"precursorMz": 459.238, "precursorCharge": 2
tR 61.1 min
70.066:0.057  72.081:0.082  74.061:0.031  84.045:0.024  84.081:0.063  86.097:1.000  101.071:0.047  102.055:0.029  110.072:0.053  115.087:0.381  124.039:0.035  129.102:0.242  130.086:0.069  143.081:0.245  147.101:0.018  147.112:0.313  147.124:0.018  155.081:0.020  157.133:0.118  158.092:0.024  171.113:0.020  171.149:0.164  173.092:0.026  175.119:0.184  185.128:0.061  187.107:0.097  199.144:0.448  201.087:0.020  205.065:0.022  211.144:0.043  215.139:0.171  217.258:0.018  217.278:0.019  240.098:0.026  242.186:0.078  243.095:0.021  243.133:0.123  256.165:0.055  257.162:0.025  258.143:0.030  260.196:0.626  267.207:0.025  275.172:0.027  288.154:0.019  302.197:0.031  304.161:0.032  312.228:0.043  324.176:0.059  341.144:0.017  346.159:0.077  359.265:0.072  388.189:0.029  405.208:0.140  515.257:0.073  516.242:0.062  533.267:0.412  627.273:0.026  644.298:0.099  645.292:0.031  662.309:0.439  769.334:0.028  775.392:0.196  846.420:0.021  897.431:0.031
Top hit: AALEQTER - almost certain
Mods: none
Elemental formula: C37H64N12O15
Calculated monoisotopic mass: 916.4614 Da
Order not fixed by the main ion series: none
Explained peaks: 86.097 immonium L/I; 662.309 y5; 533.267 y4; 115.087 a2; 143.081 b2; 775.392 y6; 175.119 y1; 215.139 int LE-CO; 405.208 y3; 243.133 int LE; 157.133 int AL-CO; 644.298 y5-H2O; 515.257 y4-H2O; 516.242 y4-NH3; 185.128 int AL; 256.165 b3; 101.071 immonium Q; 304.161 y2; 74.061 immonium T; 102.055 immonium E; 158.092 y1-NH3; 84.045 immonium E-H2O

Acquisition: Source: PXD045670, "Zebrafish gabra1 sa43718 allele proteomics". Sample: Danio rerio. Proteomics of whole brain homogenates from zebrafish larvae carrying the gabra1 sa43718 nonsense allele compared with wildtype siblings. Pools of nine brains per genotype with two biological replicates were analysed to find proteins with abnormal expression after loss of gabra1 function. Sample details: material: whole brain homogenate. Proteolysis: trypsin. Instrument: Q Exactive.